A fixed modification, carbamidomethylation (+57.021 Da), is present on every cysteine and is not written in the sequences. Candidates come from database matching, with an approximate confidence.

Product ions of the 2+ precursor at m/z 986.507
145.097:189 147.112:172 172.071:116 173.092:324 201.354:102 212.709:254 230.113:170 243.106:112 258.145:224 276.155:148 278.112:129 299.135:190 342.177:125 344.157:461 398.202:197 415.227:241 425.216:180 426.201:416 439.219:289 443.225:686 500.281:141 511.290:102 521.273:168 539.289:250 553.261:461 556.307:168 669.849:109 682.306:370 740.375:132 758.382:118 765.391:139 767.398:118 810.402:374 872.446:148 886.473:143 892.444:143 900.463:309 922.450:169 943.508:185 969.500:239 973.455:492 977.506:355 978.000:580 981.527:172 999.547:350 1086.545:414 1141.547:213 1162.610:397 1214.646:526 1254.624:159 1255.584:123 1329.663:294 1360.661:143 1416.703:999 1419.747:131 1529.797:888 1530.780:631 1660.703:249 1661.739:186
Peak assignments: 147.112 [y(1)]; 276.155 [y(2)]; 439.219 [y(3)]; 553.261 [y(4)]; 682.306 [y(5)]; 810.402 [y(6)]; 973.455 [y(7)]; 1086.545 [y(8)]; 1214.646 [y(9)]; 1329.663 [y(10)]; 1416.703 [y(11)]; 1529.797 [y(12)]; 765.391 [y(12)²⁺]; 900.463 [y(15)²⁺]; 173.092 [b(2)]; 230.113 [b(3)]; 344.157 [b(4)]; 443.225 [b(5)]; 556.307 [b(6)]; 886.473 [b(9)]; 999.547 [b(10)]; 500.281 [b(10)²⁺]; 1162.610 [b(11)]; 1419.747 [b(13)]; 767.398 [b(14)²⁺]; 258.145 [y(2)-H2O]; 425.216 [b(5)-H2O]; 426.201 [b(5)-NH3]; 539.289 [b(6)-NH3]; 981.527 [b(10)-H2O]; 145.097 [a(2)]; 415.227 [a(5)]; 977.506 [precursor-H2O²⁺]; 978.000 [precursor-NH3²⁺]; 172.071 [internal-GN]; 243.106 [internal-AGN]; 278.112 [internal-NY]; 342.177 [internal-AGNV]
Proposed sequence: TAGNVLSDKLYKENYEK [high]
Mods: none
Formula: C87H138N22O30
Theoretical neutral mass: 1970.9949 Da
Bond coverage: 15 of 16
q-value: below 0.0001
Neutral mass: 1970.999 Da

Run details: Species of origin: Mus musculus. Digestion of the proteins employed trypsin. Instrument: Q Exactive HF (fragmentation by HCD).